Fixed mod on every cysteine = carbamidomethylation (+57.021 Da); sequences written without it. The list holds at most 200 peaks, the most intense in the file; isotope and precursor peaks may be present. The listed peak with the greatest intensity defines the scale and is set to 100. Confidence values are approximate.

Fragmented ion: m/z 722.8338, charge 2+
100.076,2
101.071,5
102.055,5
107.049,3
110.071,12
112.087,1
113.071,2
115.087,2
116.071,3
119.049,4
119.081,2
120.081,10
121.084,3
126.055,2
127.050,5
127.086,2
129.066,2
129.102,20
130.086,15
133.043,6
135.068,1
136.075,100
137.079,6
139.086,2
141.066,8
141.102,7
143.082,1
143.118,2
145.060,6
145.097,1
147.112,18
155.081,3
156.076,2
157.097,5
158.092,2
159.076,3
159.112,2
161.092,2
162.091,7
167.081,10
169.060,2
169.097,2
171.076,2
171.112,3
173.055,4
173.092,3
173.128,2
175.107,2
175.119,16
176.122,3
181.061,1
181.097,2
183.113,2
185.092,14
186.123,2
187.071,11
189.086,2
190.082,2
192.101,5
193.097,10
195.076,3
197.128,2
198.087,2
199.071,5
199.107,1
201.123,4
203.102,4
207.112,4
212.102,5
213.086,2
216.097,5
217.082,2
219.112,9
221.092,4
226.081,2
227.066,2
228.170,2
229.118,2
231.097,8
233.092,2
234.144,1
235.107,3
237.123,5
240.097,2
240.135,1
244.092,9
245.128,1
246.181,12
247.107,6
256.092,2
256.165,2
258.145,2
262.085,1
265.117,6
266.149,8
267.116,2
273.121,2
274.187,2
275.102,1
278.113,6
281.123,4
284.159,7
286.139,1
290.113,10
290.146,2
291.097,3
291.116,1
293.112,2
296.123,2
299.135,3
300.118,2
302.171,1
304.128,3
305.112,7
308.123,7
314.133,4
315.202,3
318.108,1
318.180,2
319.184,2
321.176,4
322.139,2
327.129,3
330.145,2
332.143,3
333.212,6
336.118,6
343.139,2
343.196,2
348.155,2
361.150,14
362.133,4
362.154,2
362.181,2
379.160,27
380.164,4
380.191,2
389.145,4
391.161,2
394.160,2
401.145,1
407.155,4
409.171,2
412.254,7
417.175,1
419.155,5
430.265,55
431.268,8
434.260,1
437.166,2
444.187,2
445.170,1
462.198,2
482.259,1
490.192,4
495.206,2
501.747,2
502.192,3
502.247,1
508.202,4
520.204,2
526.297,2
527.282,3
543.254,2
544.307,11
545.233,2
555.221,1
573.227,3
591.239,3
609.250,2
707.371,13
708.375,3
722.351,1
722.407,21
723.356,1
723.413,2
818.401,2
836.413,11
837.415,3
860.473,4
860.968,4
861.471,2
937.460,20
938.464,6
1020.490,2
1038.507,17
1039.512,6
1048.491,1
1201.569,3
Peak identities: 147.112 y1 +K | 246.181 y2 +V | 333.212 y3 +S | 430.265 y4 +P | 544.307 y5 +N | 707.371 y6 +Y | 836.413 y7 +E | 937.460 y8 +T | 1038.507 y9 +T | 1201.569 y10 +Y | 187.071 b2 +AN(deam) | 244.092 b3 +G | 407.155 b4 +Y | 508.202 b5 +T | 609.250 b6 +T | 129.102 y1-H2O | 130.086 y1-NH3 | 228.170 y2-H2O | 315.202 y3-H2O | 412.254 y4-H2O | 526.297 y5-H2O | 527.282 y5-NH3 | 818.401 y7-H2O | 1020.490 y9-H2O | 169.060 b2-H2O | 226.081 b3-H2O | 227.066 b3-NH3 | 389.145 b4-H2O | 490.192 b5-H2O | 591.239 b6-H2O | 159.076 a2 | 216.097 a3 | 379.160 a4 | 145.060 int(N(deam)G-CO) | 157.097 int(PS-CO) | 167.081 int(PS-H2O) | 173.055 int(N(deam)G) | 175.107 int(TT-CO) | 185.092 int(PS) | 193.097 int(GY-CO) | 203.102 int(TT) | 212.102 int(NP) | 213.086 int(TE-H2O) | 221.092 int(GY) | 231.097 int(TE) | 237.123 int(YT-CO) | 247.107 int(YT-H2O) | 265.117 int(YT) | 266.149 int(PSV-H2O) | 275.102 int(EY-H2O) | 278.113 int(YN) | 281.123 int(NPS-H2O) | 284.159 int(PSV) | 293.112 int(EY) | 299.135 int(NPS) | 304.128 int(GYT-H2O) | 314.133 int(TTE-H2O) | 322.139 int(GYT) | 332.143 int(TTE) | 336.118 int(N(deam)GY) | 394.160 int(TEY) | 437.166 int(N(deam)GYT) | 462.198 int(YNPS) | 495.206 int(YTTE) | 102.055 imm(E) | 136.075 imm(Y) | 137.079 imm(Y) 13C | 380.164 a4 13C | 431.268 y4 13C | 708.375 y6 13C | 837.415 y7 13C | 938.464 y8 13C | 1039.512 y9 13C
Candidate peptides:
1. AN(deam)GYTTEYNPSVK | 98%
Modified residues: deamidation on N2
Precursor mass error: +0.9 ppm
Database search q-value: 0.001

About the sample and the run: The origin of the sample is Rattus norvegicus. Experimental condition: method: nanoLC-MS/MS, data-dependent acquisition, label-free. Digestion of the proteins employed trypsin.